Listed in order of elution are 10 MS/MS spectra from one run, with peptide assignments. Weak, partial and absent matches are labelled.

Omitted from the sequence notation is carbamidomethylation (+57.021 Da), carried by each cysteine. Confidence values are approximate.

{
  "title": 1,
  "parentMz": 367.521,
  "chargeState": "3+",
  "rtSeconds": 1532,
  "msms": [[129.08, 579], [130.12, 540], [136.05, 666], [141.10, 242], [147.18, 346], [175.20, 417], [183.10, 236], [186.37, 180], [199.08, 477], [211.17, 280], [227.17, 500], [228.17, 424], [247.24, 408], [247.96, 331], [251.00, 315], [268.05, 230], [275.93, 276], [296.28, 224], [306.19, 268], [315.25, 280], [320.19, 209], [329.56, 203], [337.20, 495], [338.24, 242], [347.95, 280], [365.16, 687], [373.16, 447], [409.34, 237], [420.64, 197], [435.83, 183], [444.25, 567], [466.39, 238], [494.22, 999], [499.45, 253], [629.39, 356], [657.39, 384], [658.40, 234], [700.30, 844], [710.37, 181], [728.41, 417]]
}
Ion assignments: 129.08 is y1-H2O | 136.05 is immonium Y | 147.18 is y1 | 183.10 is b3++ | 211.17 is b2-NH3 | 247.96 is b4++ | 275.93 is y2 or b7+++ | 320.19 is b5-H2O++ | 329.56 is b5++ | 337.20 is a3 | 365.16 is b3 or b6++ | 373.16 is y3 | 444.25 is y4 | 494.22 is b4 | 657.39 is b5 | 710.37 is b6-H2O | 728.41 is b6
Best candidate: ARHEYAPEK - 99%

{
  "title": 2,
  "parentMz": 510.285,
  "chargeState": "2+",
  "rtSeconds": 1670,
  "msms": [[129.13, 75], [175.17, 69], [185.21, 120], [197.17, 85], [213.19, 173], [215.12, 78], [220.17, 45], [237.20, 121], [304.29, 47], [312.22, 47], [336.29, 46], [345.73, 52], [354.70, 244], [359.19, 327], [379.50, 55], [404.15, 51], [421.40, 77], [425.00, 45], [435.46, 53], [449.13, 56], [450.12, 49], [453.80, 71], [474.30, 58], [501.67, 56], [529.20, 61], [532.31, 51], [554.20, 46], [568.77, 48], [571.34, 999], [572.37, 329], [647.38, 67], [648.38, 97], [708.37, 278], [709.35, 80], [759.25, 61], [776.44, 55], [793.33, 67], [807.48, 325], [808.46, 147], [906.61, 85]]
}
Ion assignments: 175.17 is y1 | 185.21 is a2 | 213.19 is b2 | 312.22 is b3 | 354.70 is y6++ | 359.19 is y3 | 421.40 is a4 | 453.80 is y8++ | 474.30 is y4 | 571.34 is y5 | 572.37 is y5 iso1 | 708.37 is y6 | 709.35 is y6 iso1 | 807.48 is y7 | 808.46 is y7 iso1 | 906.61 is y8
Best candidate: IVVHPDSPR - 99%

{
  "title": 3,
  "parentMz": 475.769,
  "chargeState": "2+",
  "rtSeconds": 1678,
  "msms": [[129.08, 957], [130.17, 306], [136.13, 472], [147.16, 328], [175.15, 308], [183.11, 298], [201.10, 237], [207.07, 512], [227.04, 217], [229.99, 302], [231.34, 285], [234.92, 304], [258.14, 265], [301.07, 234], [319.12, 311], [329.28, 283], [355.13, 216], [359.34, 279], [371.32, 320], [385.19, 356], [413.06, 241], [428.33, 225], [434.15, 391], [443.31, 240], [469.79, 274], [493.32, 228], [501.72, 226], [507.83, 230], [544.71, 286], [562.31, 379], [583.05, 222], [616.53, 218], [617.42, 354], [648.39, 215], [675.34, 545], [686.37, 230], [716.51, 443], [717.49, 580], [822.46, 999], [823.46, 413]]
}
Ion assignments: -
Best candidate: unassigned

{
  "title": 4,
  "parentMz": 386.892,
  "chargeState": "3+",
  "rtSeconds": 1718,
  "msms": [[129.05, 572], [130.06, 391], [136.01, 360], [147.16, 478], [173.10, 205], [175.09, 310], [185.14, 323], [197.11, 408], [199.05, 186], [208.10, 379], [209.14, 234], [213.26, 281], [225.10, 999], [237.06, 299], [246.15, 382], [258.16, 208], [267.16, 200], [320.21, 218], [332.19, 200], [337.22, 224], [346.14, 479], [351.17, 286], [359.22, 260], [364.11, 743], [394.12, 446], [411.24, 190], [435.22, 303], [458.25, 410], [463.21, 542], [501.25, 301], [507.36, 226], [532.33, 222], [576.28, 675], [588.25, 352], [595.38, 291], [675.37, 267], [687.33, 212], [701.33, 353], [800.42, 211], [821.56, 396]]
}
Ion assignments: 129.05 is y1-H2O | 147.16 is y1 | 173.10 is a2 | 246.15 is y2 | 320.21 is b3-H2O or y8+++ | 351.17 is b6++ | 359.22 is y3 | 411.24 is y7++ | 435.22 is b4 | 458.25 is y4 | 595.38 is y5 | 701.33 is b6 | 800.42 is b7 | 821.56 is y7
Best candidate: LSHPEHVLVK - 98%

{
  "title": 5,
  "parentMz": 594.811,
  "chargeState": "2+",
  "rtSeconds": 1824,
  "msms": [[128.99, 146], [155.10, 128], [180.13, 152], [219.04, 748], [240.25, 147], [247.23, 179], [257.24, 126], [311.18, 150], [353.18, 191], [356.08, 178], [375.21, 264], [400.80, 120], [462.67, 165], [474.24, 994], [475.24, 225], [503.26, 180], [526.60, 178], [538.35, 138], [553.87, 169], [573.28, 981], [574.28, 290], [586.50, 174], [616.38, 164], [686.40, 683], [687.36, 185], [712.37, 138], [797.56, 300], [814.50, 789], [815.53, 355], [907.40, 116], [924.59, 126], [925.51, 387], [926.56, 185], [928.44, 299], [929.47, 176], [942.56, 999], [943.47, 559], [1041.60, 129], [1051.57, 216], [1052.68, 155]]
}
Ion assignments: 219.04 is a2 | 247.23 is b2 | 375.21 is b3 | 474.24 is y5 | 503.26 is b4 | 573.28 is y6 | 574.28 is y6 iso1 | 616.38 is b5 | 686.40 is y7 | 687.36 is y7 iso1 | 814.50 is y8 | 815.53 is y8 iso1 | 925.51 is y9-NH3 | 926.56 is y9-NH3 iso1 | 942.56 is y9 | 943.47 is y9 iso1 | 1041.60 is y10
Best candidate: M(+15.99)VQQLVGGANR - 99%

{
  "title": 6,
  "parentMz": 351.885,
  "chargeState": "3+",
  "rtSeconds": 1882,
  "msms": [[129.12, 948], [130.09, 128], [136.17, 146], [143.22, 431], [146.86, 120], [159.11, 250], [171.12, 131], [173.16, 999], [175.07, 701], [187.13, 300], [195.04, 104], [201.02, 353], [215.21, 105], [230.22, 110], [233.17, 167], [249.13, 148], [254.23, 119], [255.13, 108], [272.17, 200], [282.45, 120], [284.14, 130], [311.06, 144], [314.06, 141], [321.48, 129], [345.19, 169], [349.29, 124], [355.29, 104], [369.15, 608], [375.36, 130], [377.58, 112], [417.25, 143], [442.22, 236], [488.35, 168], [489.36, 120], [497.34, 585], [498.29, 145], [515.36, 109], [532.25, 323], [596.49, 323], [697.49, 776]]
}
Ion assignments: 129.12 is a2 | 175.07 is y1 | 249.13 is y4++ | 254.23 is y2-H2O | 272.17 is y2 | 349.29 is y6++ | 369.15 is y3 | 497.34 is y4 | 498.29 is y4 iso1 | 596.49 is y5 | 697.49 is y6
Best candidate: GVTVTVKPPR - 99%

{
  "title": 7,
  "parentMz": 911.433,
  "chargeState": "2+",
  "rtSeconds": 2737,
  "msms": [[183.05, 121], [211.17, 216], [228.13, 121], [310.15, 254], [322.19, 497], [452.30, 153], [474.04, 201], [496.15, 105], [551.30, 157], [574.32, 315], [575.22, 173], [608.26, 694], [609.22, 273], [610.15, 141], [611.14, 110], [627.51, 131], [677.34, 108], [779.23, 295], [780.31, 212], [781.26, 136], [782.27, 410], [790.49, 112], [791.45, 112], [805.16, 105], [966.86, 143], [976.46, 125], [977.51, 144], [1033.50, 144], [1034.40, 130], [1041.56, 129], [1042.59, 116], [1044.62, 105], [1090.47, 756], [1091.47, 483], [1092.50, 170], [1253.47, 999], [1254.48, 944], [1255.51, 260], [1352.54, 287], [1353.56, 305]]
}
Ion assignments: 322.19 is y2 | 452.30 is b5-H2O | 551.30 is b6-H2O | 574.32 is y4 | 627.51 is y10++ | 782.27 is y13++ | 790.49 is y6 | 976.46 is y7 | 1033.50 is y8 | 1090.47 is y9 | 1091.47 is y9 iso1 | 1253.47 is y10 | 1254.48 is y10 iso1 | 1352.54 is y11 | 1353.56 is y11 iso1
Best candidate: TGTPLVYGGWTDHDFR - 99%

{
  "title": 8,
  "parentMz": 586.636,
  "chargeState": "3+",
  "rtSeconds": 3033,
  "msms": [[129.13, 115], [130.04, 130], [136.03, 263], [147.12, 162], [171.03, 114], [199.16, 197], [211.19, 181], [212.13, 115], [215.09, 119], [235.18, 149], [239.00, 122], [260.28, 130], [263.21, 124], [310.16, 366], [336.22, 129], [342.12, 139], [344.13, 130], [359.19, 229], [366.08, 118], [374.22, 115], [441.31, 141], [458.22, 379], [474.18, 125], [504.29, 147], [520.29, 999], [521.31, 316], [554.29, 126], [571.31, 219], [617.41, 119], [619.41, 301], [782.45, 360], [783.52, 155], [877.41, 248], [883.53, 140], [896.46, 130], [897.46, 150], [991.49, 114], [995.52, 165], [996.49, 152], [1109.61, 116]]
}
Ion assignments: 129.13 is y1-H2O | 130.04 is y1-NH3 | 136.03 is immonium Y | 147.12 is y1 | 310.16 is y2 | 342.12 is b3-NH3 | 359.19 is b3 | 441.31 is b4-NH3 | 458.22 is b4 | 520.29 is y4 | 521.31 is y4 iso1 | 554.29 is b5-NH3 | 571.31 is b5 | 619.41 is y5 | 782.45 is y6 | 783.52 is y6 iso1 | 883.53 is y7
Best candidate: NPFVICGSTYVPIYK - 99%

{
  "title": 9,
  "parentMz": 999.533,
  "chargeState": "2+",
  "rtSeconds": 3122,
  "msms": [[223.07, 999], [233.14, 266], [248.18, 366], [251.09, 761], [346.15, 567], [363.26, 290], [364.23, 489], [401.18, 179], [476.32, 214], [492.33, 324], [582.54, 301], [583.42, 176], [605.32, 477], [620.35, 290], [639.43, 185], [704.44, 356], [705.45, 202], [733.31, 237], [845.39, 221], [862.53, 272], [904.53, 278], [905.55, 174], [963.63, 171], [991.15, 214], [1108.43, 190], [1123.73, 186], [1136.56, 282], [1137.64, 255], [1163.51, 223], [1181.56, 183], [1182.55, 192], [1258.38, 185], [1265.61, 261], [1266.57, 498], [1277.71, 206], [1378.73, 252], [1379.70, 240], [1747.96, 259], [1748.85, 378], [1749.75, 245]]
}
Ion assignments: 223.07 is a2 | 233.14 is b2-H2O | 248.18 is y2 | 251.09 is b2 | 346.15 is b3-H2O or y3-NH3 | 363.26 is y3 | 364.23 is b3 | 476.32 is y4 | 492.33 is b4 | 605.32 is y5 | 620.35 is b5 | 704.44 is y6 | 733.31 is b6 | 845.39 is b7-NH3 | 862.53 is b7 | 904.53 is y8 | 905.55 is y8 iso1 | 963.63 is b8 | 1136.56 is y10 | 1137.64 is y10 iso1 | 1163.51 is b10-H2O | 1181.56 is b10 | 1265.61 is y11 | 1277.71 is b11-NH3 | 1378.73 is y12 | 1379.70 is y12 iso1 | 1747.96 is y15
Best candidate: HILQQLETMSIVELDTK - 99%

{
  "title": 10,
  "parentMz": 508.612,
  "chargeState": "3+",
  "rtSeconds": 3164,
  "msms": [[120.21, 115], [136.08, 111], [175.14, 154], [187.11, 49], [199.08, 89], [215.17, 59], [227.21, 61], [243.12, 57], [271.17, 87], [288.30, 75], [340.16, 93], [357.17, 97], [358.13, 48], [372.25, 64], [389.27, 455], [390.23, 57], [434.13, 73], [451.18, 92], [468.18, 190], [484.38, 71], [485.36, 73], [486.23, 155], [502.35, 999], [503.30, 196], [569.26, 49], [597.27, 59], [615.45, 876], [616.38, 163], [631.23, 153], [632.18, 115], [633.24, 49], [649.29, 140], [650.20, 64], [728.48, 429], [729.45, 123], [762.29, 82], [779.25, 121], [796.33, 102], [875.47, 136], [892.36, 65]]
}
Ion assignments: 120.21 is immonium F | 136.08 is immonium Y | 175.14 is y1 | 271.17 is y2-NH3 | 288.30 is y2 | 340.16 is b3-H2O | 372.25 is y3-NH3 | 389.27 is y3 | 390.23 is y3 iso1 | 468.18 is b4-H2O | 484.38 is y4-H2O | 485.36 is y4-NH3 | 486.23 is b4 | 502.35 is y4 | 503.30 is y4 iso1 | 615.45 is y5 | 616.38 is y5 iso1 | 631.23 is b5-H2O | 649.29 is b5 | 650.20 is b5 iso1 | 728.48 is y6 | 729.45 is y6 iso1 | 796.33 is b6 | 875.47 is y7 | 892.36 is b7-NH3
Best candidate: ENNQYFLILTLR - 99%

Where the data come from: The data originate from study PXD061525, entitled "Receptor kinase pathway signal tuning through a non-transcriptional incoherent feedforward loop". Source species: Arabidopsis thaliana. Sample conditions: treatment: CLE45 peptide; material: roots; dose: 20 nM; time: 3 h treatment; extract: anti-GFP immunoprecipitate, gel lane 15-250 kDa. Proteolytic enzyme: trypsin. Spectra from Orbitrap Fusion. The fragment scans are low resolution (about ±0.5 m/z).